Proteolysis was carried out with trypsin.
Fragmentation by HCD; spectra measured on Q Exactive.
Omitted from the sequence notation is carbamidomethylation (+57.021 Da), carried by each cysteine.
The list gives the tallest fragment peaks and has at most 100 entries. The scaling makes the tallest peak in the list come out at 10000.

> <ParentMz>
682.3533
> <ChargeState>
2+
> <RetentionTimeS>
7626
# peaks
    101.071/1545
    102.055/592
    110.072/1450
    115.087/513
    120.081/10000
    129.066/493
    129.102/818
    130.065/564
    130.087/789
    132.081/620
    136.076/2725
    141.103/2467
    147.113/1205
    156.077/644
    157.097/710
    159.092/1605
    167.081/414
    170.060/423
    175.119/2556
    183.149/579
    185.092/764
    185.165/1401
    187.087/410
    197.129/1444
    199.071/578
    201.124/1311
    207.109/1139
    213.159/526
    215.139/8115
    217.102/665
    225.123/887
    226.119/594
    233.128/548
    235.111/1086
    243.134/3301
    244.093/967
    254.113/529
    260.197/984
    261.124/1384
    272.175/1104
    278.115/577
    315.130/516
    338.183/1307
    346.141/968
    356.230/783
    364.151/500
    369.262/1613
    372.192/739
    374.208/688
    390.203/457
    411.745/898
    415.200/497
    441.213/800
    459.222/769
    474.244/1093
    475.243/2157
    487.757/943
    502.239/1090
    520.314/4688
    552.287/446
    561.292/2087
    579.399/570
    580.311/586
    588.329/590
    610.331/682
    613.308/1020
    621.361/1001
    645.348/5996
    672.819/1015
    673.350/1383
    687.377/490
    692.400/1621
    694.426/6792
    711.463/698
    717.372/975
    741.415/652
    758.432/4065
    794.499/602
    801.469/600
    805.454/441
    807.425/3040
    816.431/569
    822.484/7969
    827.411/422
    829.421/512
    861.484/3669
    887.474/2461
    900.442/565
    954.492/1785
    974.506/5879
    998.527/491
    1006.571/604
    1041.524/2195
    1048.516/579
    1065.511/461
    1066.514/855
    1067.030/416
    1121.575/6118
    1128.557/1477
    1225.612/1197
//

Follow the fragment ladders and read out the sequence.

The precursor ion at m/z 682.3533 carries charge 2+, so its neutral mass is 1362.692 Da.

From the C-terminus, the y series, with water plus one proton (19.018) as its origin:
y1 175.119: +156.101 = R
y2 338.183: +163.064 = Y
y3 475.243: +137.060 = H
y4 588.329: +113.086 = L/I
y5 645.348: +57.019 = G
y6 758.432: +113.084 = L/I
y7 887.474: +129.042 = E
y8 974.506: +87.032 = S
y9 1121.575: +147.069 = F
MH+ minus the last y ion: 242.12 = a gap that could be E + L/I, or K + N

b series (read from the N-terminus; start 1.007, a proton):
b2 243.134: +242.127 = a gap that could be E + L/I, or K + N
b3 390.203: +147.069 = F

What the steps support is <242.127>FSELGLHYR; they leave the rest open. Each L may be isoleucine.

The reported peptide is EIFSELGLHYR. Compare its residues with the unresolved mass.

- EI: calculated 242.127, observed 242.127
Peptide mass: 1362.693 Da (calculated).

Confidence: almost certain
Marked peaks: {"a1": 102.055, "Imm-H": 110.072, "Imm-F": 120.081, "Imm-Y": 136.076, "y1": 175.119, "a2": 215.139, "b2-H2O": 225.123, "b2": 243.134, "y2": 338.183, "internal-FSE-H2O": 346.141, "internal-FSE": 364.151, "b3-H2O": 372.192, "b3": 390.203, "b4-H2O": 459.222, "y3": 475.243, "y8 2+": 487.757, "y9-H2O 2+": 552.287, "y9 2+": 561.292, "y4": 588.329, "y5": 645.348, "precursor-H2O 2+": 673.350, "y6": 758.432, "y7": 887.474, "y8": 974.506, "y9": 1121.575}